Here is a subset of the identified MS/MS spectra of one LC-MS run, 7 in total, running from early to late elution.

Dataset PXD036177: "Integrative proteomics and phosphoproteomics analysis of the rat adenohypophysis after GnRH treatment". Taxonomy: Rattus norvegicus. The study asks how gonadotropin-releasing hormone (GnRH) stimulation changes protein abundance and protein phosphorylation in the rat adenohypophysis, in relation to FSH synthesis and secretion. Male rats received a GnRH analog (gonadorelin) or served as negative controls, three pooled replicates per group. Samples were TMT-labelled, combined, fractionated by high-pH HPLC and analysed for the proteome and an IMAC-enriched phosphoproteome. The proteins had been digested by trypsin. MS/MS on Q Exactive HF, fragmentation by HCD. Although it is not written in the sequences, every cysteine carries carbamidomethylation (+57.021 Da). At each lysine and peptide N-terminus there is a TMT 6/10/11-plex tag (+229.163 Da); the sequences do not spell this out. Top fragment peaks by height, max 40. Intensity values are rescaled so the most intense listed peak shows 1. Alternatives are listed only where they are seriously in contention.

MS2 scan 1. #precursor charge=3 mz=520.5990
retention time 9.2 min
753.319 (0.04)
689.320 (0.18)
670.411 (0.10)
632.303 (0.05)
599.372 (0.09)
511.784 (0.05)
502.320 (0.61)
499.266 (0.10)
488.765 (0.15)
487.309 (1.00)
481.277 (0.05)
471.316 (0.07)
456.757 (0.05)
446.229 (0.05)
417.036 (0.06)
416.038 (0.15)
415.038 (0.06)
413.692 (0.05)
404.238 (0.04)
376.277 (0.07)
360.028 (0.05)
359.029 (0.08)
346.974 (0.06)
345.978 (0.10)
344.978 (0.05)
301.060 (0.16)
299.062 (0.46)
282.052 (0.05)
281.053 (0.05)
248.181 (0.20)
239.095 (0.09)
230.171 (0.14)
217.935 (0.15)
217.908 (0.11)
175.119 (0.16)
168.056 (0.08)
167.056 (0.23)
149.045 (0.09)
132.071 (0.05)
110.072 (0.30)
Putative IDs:
#1 LQQAHGGETSM(ox)R	0.90
What each peak is:
110.072: imm H
175.119: y1+
230.171: cleaved tag
404.238: b5++
471.316: b2+
499.266: parent-CH4SO+++
599.372: b3+
632.303: y6-CH4SO+
670.411: b4+
689.320: y7-CH4SO+
753.319: y7+

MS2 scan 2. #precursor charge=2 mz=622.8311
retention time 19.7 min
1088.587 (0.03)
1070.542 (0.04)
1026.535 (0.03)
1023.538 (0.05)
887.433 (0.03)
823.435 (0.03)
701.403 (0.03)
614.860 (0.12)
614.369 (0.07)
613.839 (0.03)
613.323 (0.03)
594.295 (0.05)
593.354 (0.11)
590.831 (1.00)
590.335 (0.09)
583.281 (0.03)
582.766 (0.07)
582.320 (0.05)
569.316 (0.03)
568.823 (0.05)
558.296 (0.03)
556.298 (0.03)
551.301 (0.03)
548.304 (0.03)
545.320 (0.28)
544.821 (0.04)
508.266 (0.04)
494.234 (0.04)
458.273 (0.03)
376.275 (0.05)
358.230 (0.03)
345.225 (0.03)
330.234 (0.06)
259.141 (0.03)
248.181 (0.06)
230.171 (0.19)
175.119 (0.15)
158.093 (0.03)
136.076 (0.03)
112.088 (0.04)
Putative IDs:
#1 QM(ox)TYSLTR	0.90
What each peak is:
112.088: imm R-NH3
136.076: imm Y
158.093: y1-NH3+
175.119: y1+
230.171: cleaved tag
259.141: y2-NH3+
330.234: a1+
358.230: b1+
458.273: y4-H2O+
590.831: parent-CH4SO++
823.435: y7-CH4SO+
887.433: y7+
1070.542: b7+

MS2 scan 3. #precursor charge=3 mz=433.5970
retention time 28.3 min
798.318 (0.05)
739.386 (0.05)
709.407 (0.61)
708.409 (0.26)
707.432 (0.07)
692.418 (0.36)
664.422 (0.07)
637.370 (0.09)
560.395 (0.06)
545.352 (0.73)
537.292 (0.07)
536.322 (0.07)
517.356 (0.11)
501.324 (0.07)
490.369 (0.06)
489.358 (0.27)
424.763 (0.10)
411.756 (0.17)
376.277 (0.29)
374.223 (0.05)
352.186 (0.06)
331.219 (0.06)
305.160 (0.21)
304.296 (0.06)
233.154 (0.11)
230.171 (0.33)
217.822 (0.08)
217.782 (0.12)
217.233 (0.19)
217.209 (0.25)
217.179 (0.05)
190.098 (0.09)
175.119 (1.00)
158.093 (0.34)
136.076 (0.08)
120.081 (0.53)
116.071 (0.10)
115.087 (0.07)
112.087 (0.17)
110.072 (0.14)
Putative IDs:
#1 GSYTTALK	0.90
What each peak is:
136.076: imm Y
230.171: cleaved tag
374.223: b2+
376.277: y1+
489.358: y2+
537.292: b3+
560.395: y3+
739.386: b5+

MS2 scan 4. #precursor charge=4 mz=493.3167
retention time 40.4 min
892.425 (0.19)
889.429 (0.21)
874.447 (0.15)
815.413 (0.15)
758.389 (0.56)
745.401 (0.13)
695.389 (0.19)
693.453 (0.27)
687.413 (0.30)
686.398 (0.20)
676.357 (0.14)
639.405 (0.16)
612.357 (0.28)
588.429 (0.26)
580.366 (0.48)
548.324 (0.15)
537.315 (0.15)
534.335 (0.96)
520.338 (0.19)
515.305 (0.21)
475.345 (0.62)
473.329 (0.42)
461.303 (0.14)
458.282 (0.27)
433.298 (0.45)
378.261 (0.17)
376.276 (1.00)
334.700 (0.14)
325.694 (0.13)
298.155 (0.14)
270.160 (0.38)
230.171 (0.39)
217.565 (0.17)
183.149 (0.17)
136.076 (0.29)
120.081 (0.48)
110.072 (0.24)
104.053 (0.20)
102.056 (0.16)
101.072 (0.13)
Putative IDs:
#1 KPAPSQPLLFGK	0.99
What each peak is:
101.072: imm Q
120.081: imm F
230.171: cleaved tag
376.276: y1+
378.261: b3++
433.298: y2+
461.303: b5-H2O++
534.335: b6++
580.366: y3+
639.405: b8++
693.453: y4+

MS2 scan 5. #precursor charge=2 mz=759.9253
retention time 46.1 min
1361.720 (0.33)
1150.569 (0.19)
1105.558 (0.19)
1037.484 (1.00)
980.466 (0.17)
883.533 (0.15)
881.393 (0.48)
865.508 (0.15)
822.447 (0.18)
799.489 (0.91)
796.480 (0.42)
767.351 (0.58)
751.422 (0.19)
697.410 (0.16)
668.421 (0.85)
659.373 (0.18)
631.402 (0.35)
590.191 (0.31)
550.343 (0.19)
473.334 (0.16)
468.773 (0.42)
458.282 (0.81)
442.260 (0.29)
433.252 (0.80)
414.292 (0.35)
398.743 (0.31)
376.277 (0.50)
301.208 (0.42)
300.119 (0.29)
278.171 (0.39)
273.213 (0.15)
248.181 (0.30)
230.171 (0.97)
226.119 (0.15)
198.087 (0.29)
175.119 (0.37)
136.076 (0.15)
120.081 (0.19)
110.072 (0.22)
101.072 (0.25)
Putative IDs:
#1 AIMNYFSSK	0.99
What each peak is:
120.081: imm F
136.076: imm Y
230.171: cleaved tag
273.213: a1+
301.208: b1+
376.277: y1+
414.292: b2+
550.343: y3+
659.373: b4+
697.410: y4+
822.447: b5+
1105.558: y7+
Probable co-eluting peptide: DIPLQSAATLGVNPCTAYR, charge 3, m/z 759.40; its peaks: y1+ 175.119, b2+ 458.282, b4+ 668.421, y6+ 767.351, b5+ 796.480, y7+ 881.393, y8+ 980.466, y9+ 1037.484, y10+ 1150.569

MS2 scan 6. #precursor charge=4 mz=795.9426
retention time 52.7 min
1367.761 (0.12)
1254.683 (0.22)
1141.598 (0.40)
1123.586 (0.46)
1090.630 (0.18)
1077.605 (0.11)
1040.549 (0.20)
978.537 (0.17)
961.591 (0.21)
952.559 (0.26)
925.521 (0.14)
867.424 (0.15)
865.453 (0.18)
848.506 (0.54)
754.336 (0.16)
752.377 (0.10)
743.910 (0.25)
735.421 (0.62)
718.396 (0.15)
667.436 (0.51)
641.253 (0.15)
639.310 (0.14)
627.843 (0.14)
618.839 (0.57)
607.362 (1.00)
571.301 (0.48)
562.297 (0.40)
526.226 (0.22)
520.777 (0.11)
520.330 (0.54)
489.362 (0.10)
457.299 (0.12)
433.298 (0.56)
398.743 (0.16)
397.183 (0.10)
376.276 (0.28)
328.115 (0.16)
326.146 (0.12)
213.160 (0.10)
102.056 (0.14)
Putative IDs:
#1 GLGPIEEDTILVIDPNNAEILQSSGK	0.99
What each peak is:
102.056: imm E
213.160: int. LV
326.146: int. PNN
376.276: y1+
397.183: int. PNNA
433.298: y2+
457.299: b3+
520.330: y3+
526.226: int. PNNAE
607.362: y4+
639.310: int. PNNAEI
667.436: b5+
718.396: y5-NH3+
735.421: y5+
743.910: y12++
848.506: y6+
925.521: b7+
961.591: y7+
1040.549: b8+
1090.630: y8+
1123.586: b9-H2O+
1141.598: b9+
1254.683: b10+
1367.761: b11+

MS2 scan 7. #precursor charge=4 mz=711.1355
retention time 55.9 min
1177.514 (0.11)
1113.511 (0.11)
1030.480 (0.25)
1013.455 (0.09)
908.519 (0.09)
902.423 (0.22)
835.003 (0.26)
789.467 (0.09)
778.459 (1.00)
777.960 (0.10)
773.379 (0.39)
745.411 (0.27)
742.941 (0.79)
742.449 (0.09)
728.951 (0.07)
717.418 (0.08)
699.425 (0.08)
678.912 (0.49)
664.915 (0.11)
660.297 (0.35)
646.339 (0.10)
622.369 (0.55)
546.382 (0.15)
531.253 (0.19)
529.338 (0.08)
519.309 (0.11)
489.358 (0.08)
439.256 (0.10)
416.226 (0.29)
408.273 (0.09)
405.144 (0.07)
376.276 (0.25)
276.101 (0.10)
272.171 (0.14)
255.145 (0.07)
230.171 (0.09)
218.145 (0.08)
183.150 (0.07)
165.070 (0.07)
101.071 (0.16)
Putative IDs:
#1 FPDGVPLLDPIDDMGIQDQGLK	0.90
What each peak is:
101.071: imm Q
230.171: cleaved tag
376.276: y1+
489.358: y2+
546.382: y3+
646.339: b4+
717.418: a5+
745.411: b5+
789.467: y5+
Probable co-eluting peptide: LKDLEEGIQALM(ox)QELEDGSPR, charge 4, m/z 712.13; its peaks: y2+ 272.171, y4+ 416.226, y5+ 531.253, y6+ 660.297, y7+ 773.379, y8+ 902.423, y9+ 1030.480, y10+ 1177.514